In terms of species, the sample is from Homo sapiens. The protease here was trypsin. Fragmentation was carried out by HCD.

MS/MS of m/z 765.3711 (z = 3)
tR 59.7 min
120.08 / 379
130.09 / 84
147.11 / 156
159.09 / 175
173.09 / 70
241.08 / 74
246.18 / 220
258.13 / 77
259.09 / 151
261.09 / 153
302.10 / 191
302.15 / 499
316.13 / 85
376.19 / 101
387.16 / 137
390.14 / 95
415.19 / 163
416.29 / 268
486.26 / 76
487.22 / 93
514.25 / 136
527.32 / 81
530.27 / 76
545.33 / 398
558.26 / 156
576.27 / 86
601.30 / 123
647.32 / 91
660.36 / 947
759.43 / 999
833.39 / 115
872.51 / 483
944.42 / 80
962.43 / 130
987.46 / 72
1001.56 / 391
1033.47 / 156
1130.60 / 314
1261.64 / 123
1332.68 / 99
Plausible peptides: {"[Acetyl]-GTFLDAWEAMEELVDEGLVK": "99%"}
PTMs: acetylation on the N-terminus
Molecular formula: C103H156N22O35S
Monoisotopic mass: 2293.0824 Da
Share of listed intensity explained: 84%
From protein: Aldo-keto reductase family 1 member B15 (AKR1B15, C9JRZ8)
Neutral mass: 2293.091 Da
Peak labels:
120.08 / 379 imm(F)
130.09 / 84 y1-NH3
147.11 / 156 y1
159.09 / 175 imm(W)
173.09 / 70 a2
241.08 / 74 int. EE-H2O
246.18 / 220 y2
258.13 / 77 int. AW
259.09 / 151 int. EE
261.09 / 153 int. ME
302.10 / 191 int. DEG
302.15 / 499 none
316.13 / 85 int. WE
376.19 / 101 int. FLD
387.16 / 137 none
390.14 / 95 int. MEE
415.19 / 163 int. DEGL
416.29 / 268 y4
486.26 / 76 none
487.22 / 93 none
514.25 / 136 none
527.32 / 81 y5-H2O
530.27 / 76 none
545.33 / 398 y5
558.26 / 156 b5-H2O
576.27 / 86 b5
601.30 / 123 none
647.32 / 91 none
660.36 / 947 y6
759.43 / 999 y7
833.39 / 115 b7
872.51 / 483 y8
944.42 / 80 b8-H2O
962.43 / 130 b8
987.46 / 72 none
1001.56 / 391 y9
1033.47 / 156 b9
1130.60 / 314 y10
1261.64 / 123 y11
1332.68 / 99 y12